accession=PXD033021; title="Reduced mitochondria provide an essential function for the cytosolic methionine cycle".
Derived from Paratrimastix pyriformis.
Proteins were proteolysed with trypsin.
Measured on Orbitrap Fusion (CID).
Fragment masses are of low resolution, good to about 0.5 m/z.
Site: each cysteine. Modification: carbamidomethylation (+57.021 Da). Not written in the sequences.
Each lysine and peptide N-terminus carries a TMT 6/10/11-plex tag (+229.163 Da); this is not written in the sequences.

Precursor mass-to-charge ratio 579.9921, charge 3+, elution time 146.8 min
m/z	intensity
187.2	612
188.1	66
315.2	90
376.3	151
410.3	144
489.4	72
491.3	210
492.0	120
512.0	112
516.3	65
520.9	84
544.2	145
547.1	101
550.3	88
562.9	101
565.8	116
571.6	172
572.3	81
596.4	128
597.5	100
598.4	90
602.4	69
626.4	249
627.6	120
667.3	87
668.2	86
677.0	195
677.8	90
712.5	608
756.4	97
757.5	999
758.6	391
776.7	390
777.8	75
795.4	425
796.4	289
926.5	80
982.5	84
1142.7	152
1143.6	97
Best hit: VILAMPQCPLAQPA (90%)
Modifications: only the fixed ones
Molecular formula: C75[13C]4H133N18[15N]O20S2
Bonds covered: 7 of 13
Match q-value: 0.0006
Organism: Paratrimastix pyriformis
Stretches of unproven order: V1-A4, P6-Q7, P9-L10, P13-A14
Ions assigned:
* 187.2 = y(2)
* 315.2 = y(3)
* 492.0 = b(7) 2+
* 562.9 = b(8)-H2O 2+
* 596.4 = y(6)
* 626.4 = b(4)
* 627.6 = b(4) 13C
* 677.0 = b(10) 2+
* 712.5 = b(11) 2+
* 756.4 = y(7)
* 757.5 = b(5)
* 758.6 = b(5) 13C
* 776.7 = b(12) 2+
* 1142.7 = b(8)
* 1143.6 = b(8) 13C